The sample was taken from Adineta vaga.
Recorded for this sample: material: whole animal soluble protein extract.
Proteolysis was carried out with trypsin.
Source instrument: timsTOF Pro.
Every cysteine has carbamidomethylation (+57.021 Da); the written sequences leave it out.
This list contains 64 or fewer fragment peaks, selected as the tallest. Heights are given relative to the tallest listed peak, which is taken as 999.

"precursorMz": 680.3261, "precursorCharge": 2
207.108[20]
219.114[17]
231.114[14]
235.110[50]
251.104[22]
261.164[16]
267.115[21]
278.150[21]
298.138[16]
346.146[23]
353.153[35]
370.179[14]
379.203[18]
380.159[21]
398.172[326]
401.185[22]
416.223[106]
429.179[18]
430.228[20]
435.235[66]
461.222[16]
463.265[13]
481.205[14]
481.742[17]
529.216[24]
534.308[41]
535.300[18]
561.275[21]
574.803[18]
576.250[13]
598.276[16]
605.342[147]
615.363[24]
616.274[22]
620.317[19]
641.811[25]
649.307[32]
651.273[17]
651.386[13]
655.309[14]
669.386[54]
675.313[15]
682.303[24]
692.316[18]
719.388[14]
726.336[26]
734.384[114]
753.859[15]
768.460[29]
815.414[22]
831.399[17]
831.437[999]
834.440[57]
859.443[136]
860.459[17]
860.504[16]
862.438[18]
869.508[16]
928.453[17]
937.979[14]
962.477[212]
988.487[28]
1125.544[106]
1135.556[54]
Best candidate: SFYMPEAVYPR
ID confidence: 99%
Mods: none | Chemical formula: C64H90N14O17S | Bond coverage: 7 of 10 | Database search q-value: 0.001 | Peptide ends: one end was not made by the enzyme | Order not shown by the fragments: S1-F2, Y9-R11
What each peak is: 831.437 [y7], 398.172 [b3], 962.477 [y8], 605.342 [y5], 734.384 [y6], 416.223 [y7^2], 1125.544 [y9], 435.235 [y3], 235.110 [b2], 534.308 [y4], 529.216 [b4], 380.159 [b3-H2O], 429.179 [internal MPEA], 481.742 [y8^2], 298.138 [internal PEA], 370.179 [a3]